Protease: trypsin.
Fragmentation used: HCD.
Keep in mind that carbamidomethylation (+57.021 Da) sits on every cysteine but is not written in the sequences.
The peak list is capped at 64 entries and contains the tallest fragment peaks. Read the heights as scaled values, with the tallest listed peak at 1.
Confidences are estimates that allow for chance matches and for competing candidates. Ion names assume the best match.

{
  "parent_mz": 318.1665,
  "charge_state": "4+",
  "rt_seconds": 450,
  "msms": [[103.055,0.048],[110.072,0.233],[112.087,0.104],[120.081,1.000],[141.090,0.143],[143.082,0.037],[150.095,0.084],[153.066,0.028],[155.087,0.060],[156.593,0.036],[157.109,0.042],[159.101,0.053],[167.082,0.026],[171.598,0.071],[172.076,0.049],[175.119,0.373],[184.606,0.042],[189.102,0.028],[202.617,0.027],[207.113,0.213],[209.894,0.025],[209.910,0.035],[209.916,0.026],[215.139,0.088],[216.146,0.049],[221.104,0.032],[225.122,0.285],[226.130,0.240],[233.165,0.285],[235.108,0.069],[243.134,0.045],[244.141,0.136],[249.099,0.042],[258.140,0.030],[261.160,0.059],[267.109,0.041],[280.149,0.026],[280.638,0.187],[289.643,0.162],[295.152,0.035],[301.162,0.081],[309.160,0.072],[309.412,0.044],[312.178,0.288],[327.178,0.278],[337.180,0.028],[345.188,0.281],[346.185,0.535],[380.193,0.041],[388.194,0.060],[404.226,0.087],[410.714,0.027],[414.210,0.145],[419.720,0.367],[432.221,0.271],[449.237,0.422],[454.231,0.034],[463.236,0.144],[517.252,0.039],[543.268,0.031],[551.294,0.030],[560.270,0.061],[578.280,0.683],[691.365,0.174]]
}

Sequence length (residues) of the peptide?
Peptide length = 10 residues.

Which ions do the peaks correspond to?
imm H at 110.072 | imm R-NH3 at 112.087 | imm F at 120.081 | y2 2+ at 156.593 | y1-H2O at 157.109 | y1 at 175.119 | internal SF-CO at 207.113 | internal IE-CO at 215.139 | a2 at 216.146 | y3 2+ at 225.122 | b2-H2O at 226.130 | internal FI-CO at 233.165 | internal SF at 235.108 | internal IE at 243.134 | b2 at 244.141 | internal EH-H2O at 249.099 | internal FI at 261.160 | internal EH at 267.109 | y6 3+ at 280.149 | y4-H2O 2+ at 280.638 | y4 2+ at 289.643 | y2-NH3 at 295.152 | y7 3+ at 309.160 | y2 at 312.178 | b3-H2O at 327.178 | y5-H2O 2+ at 337.180 | b3 at 345.188 | y5 2+ at 346.185 | internal IEH at 380.193 | a4 at 404.226 | y6-H2O 2+ at 410.714 | b4-H2O at 414.210 | y6 2+ at 419.720 | b4 at 432.221 | y3 at 449.237 | y7-H2O 2+ at 454.231 | y7 2+ at 463.236 | internal IEHH at 517.252 | y4-H2O at 560.270 | y4 at 578.280 | y5 at 691.365

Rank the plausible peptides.
RSTSFIEHHR
Confidence: very strong, 99%
Could also be: none found

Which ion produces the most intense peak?
m/z 120.081 is due to imm F, that is, the immonium ion of phenylalanine.

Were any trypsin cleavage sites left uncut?
1, namely after R1.